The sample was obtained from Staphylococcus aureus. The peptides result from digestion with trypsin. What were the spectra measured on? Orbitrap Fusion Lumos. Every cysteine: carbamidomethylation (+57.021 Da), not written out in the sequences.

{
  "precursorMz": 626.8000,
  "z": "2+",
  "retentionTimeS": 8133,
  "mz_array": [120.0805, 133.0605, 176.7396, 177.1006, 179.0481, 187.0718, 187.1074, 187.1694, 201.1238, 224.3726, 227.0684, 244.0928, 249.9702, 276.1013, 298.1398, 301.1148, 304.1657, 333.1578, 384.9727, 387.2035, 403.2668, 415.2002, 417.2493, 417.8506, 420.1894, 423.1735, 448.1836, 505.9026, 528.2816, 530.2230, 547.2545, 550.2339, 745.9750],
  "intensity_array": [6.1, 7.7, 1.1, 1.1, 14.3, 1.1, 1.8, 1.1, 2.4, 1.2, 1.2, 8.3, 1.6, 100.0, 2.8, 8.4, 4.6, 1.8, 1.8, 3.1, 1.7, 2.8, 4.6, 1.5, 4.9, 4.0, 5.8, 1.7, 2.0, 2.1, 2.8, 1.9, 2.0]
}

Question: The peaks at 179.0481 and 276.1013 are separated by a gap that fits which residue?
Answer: The residue matching the gap of 97.0532 is proline (P), residue mass 97.0528.

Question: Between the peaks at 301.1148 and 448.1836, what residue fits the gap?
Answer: The observed gap, 147.0688, agrees with the residue mass of phenylalanine (F), 147.0684.

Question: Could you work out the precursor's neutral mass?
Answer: 1251.585 Da [(m/z − 1.00728) × 2].

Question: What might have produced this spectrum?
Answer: DQGFVILGFPC
P(correct): 90%

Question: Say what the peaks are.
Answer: {"y2": 276.1013, "y1": 179.0481, "b3": 301.1148, "b2": 244.0928, "imm F": 120.0805, "b4": 448.1836, "a4": 420.1894, "internal GFVI": 417.2493, "internal GFV": 304.1657, "y3": 423.1735, "b5": 547.2545, "b5-NH3": 530.2230, "internal QGF": 333.1578, "b2-NH3": 227.0684}